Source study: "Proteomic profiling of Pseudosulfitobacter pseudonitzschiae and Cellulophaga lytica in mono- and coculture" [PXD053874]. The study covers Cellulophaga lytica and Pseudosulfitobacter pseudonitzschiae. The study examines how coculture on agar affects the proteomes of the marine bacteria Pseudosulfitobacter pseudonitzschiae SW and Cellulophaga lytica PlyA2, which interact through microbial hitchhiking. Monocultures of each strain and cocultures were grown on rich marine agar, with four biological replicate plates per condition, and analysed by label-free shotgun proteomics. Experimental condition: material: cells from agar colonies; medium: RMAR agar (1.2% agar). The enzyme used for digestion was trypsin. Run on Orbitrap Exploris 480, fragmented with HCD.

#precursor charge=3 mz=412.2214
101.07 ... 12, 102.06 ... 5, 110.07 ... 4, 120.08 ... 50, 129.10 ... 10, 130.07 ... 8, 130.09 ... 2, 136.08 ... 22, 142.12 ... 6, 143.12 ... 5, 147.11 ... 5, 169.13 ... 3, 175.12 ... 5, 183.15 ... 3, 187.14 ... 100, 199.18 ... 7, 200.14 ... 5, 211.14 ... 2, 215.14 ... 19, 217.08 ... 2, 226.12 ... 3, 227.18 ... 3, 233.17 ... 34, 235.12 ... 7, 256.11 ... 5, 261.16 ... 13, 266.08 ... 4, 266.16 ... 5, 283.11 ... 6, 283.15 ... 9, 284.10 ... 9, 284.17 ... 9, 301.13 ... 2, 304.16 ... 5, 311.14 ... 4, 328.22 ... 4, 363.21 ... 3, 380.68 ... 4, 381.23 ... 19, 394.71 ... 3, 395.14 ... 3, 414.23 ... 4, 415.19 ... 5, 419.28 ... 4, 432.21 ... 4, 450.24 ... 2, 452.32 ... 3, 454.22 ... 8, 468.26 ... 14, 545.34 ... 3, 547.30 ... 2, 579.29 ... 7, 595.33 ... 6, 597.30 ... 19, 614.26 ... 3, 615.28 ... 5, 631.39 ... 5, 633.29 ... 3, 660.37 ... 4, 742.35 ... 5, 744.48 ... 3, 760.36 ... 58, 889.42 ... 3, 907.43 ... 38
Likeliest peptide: TIIFYESPHK (confidence 0.99)
Mods: none | Chemical formula: C59H87N13O16 | Calculated mass: 1233.6394 Da | Error: +2.4 ppm | Matched intensity: 78% | Protein match: Ribosomal RNA small subunit methyltransferase I (rsmI, F0RG49) | Protein's organism: Cellulophaga lytica | Neutral mass: 1233.642 Da | Order taken from the database: T1-I2
Explained peaks:
101.07 ... 12 = ?, 102.06 ... 5 = immonium E, 110.07 ... 4 = immonium H, 120.08 ... 50 = immonium F, 129.10 ... 10 = y1-H2O, 130.07 ... 8 = ?, 130.09 ... 2 = y1-NH3, 136.08 ... 22 = immonium Y, 142.12 ... 6 = ?, 143.12 ... 5 = ?, 147.11 ... 5 = y1, 169.13 ... 3 = ?, 175.12 ... 5 = ?, 183.15 ... 3 = ?, 187.14 ... 100 = a2, 199.18 ... 7 = II-CO internal, 200.14 ... 5 = ?, 211.14 ... 2 = ?, 215.14 ... 19 = b2, 217.08 ... 2 = ES internal, 226.12 ... 3 = y4-NH3(2+), 227.18 ... 3 = II internal, 233.17 ... 34 = IF-CO internal, 235.12 ... 7 = PH internal, 256.11 ... 5 = ?, 261.16 ... 13 = IF internal, 266.08 ... 4 = ?, 266.16 ... 5 = y2-H2O, 283.11 ... 6 = ?, 283.15 ... 9 = FY-CO internal, 284.10 ... 9 = ?, 284.17 ... 9 = y2, 301.13 ... 2 = ?, 304.16 ... 5 = ?, 311.14 ... 4 = FY internal, 328.22 ... 4 = b3, 363.21 ... 3 = y3-H2O, 380.68 ... 4 = y6(2+), 381.23 ... 19 = y3, 394.71 ... 3 = ?, 395.14 ... 3 = ?, 414.23 ... 4 = ?, 415.19 ... 5 = ?, 419.28 ... 4 = ?, 432.21 ... 4 = ?, 450.24 ... 2 = y4-H2O, 452.32 ... 3 = ?, 454.22 ... 8 = y7(2+), 468.26 ... 14 = y4, 545.34 ... 3 = ?, 547.30 ... 2 = ?, 579.29 ... 7 = y5-H2O, 595.33 ... 6 = ?, 597.30 ... 19 = y5, 614.26 ... 3 = ?, 615.28 ... 5 = ?, 631.39 ... 5 = ?, 633.29 ... 3 = ?, 660.37 ... 4 = ?, 742.35 ... 5 = y6-H2O, 744.48 ... 3 = ?, 760.36 ... 58 = y6, 889.42 ... 3 = y7-H2O, 907.43 ... 38 = y7